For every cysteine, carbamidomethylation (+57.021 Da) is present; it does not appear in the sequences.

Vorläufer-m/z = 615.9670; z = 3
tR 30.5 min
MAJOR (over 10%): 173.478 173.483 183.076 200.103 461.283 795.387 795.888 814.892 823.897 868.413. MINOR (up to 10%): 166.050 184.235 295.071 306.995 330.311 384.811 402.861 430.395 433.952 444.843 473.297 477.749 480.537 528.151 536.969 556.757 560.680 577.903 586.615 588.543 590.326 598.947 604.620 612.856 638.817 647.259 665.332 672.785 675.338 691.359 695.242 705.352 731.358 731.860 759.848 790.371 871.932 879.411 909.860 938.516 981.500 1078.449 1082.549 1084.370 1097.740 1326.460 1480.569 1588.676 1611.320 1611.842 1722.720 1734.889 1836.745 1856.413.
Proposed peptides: {"AQGGANAGHTIYDETGRK": "firm, 99%"}
Modified residues: none | Molecular formula: C76H120N26O28 | Explained intensity: 42% | Cleavages seen: 10 of 17 | Source protein: Adenylosuccinate synthetase, chloroplastic (PURA, A8IW34) | Location: 65-82
Annotated peaks:
mz,ion
461.283,y4+
590.326,y5+
705.352,y6+
868.413,y7+
981.500,y8+
1082.549,y9+
638.817,y11++
731.358,y13++
795.387,y15++
823.897,y16++
200.103,b2+
665.332,y12-H2O++
814.892,y16-H2O++
879.411,y17-NH3++
183.076,b2-NH3+
795.888,y15++ isotope

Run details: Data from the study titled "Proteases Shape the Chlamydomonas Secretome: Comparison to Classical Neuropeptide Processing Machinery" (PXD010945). The sample derives from Chlamydomonas reinhardtii. Recorded for this sample: material: soluble secretome of mating gametes; extract: SDS-PAGE gel slice, tryptic digest. Proteolytic enzyme: trypsin. MS2 spectra: HCD, acquired on Orbitrap Fusion.